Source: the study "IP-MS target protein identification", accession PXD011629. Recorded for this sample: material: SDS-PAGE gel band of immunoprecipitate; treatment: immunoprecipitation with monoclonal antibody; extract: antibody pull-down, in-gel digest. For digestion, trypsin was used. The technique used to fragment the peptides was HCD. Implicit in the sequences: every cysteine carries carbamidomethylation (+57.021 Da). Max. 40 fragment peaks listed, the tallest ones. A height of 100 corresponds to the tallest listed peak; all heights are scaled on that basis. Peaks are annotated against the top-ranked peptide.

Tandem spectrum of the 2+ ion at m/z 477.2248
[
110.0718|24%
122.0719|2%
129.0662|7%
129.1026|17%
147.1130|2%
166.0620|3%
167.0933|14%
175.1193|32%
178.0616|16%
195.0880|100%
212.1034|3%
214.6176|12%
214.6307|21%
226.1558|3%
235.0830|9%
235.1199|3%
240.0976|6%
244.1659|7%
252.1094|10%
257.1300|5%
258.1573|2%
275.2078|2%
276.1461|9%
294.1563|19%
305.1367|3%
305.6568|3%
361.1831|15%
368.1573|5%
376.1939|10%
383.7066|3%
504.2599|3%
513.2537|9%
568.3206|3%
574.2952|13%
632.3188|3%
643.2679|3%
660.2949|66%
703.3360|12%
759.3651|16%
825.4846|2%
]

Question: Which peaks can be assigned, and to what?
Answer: 110.0718 (immonium H), 167.0933 (a2), 175.1193 (y1), 195.0880 (b2), 276.1461 (b3-H2O), 294.1563 (b3), 361.1831 (y3), 643.2679 (y6-NH3), 660.2949 (y6), 759.3651 (y7)

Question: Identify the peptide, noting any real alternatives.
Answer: GHVPSDADR, 95%

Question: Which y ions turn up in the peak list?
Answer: y1, y3, y6 and y7.